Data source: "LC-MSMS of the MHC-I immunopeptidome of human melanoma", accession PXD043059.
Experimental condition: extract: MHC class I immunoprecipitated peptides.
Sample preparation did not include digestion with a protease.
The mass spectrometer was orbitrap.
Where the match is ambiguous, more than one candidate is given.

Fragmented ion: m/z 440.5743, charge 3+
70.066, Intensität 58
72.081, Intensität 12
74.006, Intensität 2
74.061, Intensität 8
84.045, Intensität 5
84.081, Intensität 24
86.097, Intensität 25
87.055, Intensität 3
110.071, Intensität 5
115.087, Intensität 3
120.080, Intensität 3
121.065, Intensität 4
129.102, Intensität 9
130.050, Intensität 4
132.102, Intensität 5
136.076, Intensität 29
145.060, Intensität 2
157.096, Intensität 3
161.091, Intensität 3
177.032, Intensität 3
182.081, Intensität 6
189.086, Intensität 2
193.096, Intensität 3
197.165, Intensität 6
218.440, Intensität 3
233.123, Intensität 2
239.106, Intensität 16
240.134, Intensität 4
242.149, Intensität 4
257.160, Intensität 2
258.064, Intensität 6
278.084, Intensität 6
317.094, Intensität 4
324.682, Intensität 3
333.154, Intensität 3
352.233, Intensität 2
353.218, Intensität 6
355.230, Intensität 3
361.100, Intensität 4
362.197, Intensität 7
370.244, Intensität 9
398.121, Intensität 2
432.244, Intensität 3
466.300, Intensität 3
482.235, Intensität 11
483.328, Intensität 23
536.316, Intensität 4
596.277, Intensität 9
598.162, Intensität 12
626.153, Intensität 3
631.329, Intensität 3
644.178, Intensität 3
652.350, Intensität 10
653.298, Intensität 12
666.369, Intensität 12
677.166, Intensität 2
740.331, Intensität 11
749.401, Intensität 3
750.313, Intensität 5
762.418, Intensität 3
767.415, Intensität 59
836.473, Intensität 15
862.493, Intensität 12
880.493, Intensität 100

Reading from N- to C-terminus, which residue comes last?
Tyrosine, written Y.

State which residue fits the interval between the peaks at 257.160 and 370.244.
gap=113.084; residue=leucine or isoleucine (L/I); residue mass=113.084

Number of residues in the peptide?
Peptide length = 12 residues.

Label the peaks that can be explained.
{"70.066": "imm. P", "84.045": "imm. Q-NH3", "84.081": "imm. K-NH3", "86.097": "imm. L/I", "87.055": "imm. N", "120.080": "b2-H2O++", "136.076": "imm. Y", "182.081": "y1", "240.134": "b2-NH3", "257.160": "b2", "352.233": "b3-H2O", "353.218": "b3-NH3", "355.230": "int(QLL)", "370.244": "b3", "466.300": "b4-NH3", "482.235": "y4", "483.328": "b4", "596.277": "y5", "653.298": "y6", "740.331": "y7"}

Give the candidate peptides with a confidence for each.
1. KQLLPSGNGRSY [0.99]

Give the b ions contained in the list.
b2, b3 and b4.

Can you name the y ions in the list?
y1, y4, y5, y6 and y7.